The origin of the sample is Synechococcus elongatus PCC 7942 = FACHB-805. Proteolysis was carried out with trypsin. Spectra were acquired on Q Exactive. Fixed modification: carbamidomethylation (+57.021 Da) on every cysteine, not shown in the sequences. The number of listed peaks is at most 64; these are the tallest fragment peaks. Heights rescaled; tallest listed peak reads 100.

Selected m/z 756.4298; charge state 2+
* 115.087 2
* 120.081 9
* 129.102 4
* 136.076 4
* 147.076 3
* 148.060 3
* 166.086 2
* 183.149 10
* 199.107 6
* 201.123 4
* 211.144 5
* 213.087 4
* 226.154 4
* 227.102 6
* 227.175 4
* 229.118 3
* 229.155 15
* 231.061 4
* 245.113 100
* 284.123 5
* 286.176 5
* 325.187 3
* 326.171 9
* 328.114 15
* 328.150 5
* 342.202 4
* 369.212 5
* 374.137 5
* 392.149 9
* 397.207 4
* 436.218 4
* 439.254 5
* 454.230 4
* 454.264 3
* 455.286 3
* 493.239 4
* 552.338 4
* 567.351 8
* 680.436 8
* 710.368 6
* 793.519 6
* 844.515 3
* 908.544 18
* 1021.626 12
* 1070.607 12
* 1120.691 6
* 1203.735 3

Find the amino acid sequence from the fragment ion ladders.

The precursor at m/z 756.4298 with charge 2+ has a neutral mass of 1510.845 Da.

Series: y; read from: C-terminus; start: water plus a proton (19.018):
y1 148.060: +129.042 = E
y2 245.113: +97.053 = P
y3 392.149: +147.036 = M(+15.99)
Subtracting the last y ion from MH+: 1119.70 = a gap, left open

b fragments, read from the N-terminus, starting with one proton (1.007):
b2 226.154: +225.147 = a gap that may be K + P (this step gives no order)
b4 454.264: +228.110 = a gap that may be D + L/I, or E + V, or M + P (this step gives no order)
b5 567.351: +113.087 = L/I
b6 680.436: +113.085 = L/I
b7 793.519: +113.083 = L/I
b8 908.544: +115.025 = D
b9 1021.626: +113.082 = L/I
b10 1120.691: +99.065 = V
Last b ion to whole peptide (MH+, less water): 373.15 = a gap, left open

Combined: (225.147 Da)(228.110 Da)LLLDLVM[Oxidation]PE. These steps give only the mass of each gap. L is written for L/I.

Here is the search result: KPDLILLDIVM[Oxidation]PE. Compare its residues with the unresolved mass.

- KP: calculated 225.148, observed 225.147
- DL: calculated 228.111, observed 228.110
Whole peptide: calculated 1510.832 Da, measured 1510.845.

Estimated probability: 90%
Peaks accounted for: [(245.113, "y2"), (908.544, "b8"), (1021.626, "b9"), (392.149, "y3"), (326.171, "internal-PDL"), (567.351, "b5"), (680.436, "b6"), (227.102, "y2-H2O"), (793.519, "b7"), (1120.691, "b10"), (439.254, "internal-PDLI"), (374.137, "y3-H2O"), (328.150, "y3-CH4SO"), (227.175, "internal-LI"), (552.338, "b10-NH3^2+"), (342.202, "internal-DLI"), (201.123, "internal-DL-CO"), (213.087, "internal-PD"), (226.154, "b2"), (148.060, "y1"), (455.286, "internal-DLIL"), (1203.735, "b11-CH4SO"), (229.118, "internal-DL"), (454.264, "b4")]